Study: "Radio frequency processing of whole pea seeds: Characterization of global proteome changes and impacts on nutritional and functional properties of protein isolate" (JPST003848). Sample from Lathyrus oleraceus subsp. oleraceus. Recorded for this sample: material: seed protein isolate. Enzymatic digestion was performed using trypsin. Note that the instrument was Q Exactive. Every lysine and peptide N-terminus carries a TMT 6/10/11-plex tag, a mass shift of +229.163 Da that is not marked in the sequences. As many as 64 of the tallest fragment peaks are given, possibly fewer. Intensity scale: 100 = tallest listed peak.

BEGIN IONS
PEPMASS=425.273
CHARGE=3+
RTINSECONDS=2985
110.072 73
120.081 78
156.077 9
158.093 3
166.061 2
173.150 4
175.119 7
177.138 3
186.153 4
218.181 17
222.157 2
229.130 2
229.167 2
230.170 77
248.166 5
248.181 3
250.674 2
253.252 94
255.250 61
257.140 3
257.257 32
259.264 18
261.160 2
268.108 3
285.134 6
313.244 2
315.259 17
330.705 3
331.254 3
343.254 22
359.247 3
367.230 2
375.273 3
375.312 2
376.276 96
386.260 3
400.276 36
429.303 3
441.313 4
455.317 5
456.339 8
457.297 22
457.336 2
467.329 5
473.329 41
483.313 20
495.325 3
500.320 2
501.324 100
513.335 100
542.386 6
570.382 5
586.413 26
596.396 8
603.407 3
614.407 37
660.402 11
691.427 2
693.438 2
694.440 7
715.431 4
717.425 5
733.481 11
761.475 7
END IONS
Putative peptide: IGTLFHK
Assignment confidence: 50%
Alternative assignments: LGTIFHK, 50%
Ions assigned under the best match: 513.335 is y2 | 501.324 is b3 | 376.276 is y1 | 120.081 is imm(F) | 230.170 is tag ion | 110.072 is imm(H) | 473.329 is a3 | 614.407 is b4 | 400.276 is b2 | 586.413 is a4 | 343.254 is b1 | 483.313 is b3-H2O | 315.259 is a1 | 733.481 is a5 | 660.402 is y3 | 596.396 is b4-H2O | 761.475 is b5 | 285.134 is int(FH) | 495.325 is y2-H2O | 359.247 is y1-NH3 | 257.140 is int(FH-CO) | 330.705 is y3²⁺ | 261.160 is int(LF)